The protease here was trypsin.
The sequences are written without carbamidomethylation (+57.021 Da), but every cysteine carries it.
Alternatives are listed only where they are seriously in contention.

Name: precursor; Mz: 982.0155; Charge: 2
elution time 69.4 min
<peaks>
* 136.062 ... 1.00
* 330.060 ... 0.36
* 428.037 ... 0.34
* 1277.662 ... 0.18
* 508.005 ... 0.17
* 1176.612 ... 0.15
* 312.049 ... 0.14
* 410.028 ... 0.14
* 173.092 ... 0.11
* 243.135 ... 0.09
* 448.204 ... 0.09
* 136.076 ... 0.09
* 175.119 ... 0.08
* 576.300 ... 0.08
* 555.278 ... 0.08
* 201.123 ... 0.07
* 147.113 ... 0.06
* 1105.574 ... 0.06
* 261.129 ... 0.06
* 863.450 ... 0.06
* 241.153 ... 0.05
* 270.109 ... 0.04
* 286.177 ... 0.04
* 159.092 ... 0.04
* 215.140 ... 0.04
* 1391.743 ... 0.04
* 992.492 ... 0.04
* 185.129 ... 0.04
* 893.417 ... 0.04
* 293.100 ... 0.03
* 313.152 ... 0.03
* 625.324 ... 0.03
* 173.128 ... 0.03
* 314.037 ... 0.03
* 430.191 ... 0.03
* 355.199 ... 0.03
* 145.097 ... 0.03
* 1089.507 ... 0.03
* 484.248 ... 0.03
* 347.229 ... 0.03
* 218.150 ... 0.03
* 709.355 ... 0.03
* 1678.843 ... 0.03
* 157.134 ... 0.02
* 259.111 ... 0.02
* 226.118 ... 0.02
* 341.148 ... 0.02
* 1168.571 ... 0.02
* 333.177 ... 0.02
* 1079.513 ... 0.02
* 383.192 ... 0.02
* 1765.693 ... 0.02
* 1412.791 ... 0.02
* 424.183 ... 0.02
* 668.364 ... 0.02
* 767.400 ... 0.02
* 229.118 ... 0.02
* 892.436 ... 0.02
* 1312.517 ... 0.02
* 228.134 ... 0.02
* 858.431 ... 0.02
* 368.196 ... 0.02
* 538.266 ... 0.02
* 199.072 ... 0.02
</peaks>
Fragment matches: 147.113 y1 +K, 448.204 y4 +GED, 576.300 y5 +K, 863.450 y8 +SSL, 992.492 y9 +E, 1105.574 y10 +L, 1176.612 y11 +A, 1277.662 y12 +T, 173.092 b2 +TA, 286.177 b3 +I, 430.191 y4-H2O, 555.278 b6-H2O, 668.364 b7-H2O, 145.097 a2
Sequences that fit:
- TAIESALTALESSLKGEDK (firm)
Elemental formula: C83H143N21O33
Share of listed intensity explained: 22%
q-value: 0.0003
Precursor neutral mass: 1962.016 Da
Residues whose order the peaks leave open: T1-A2, E4-L7, S12-L14, G16-D18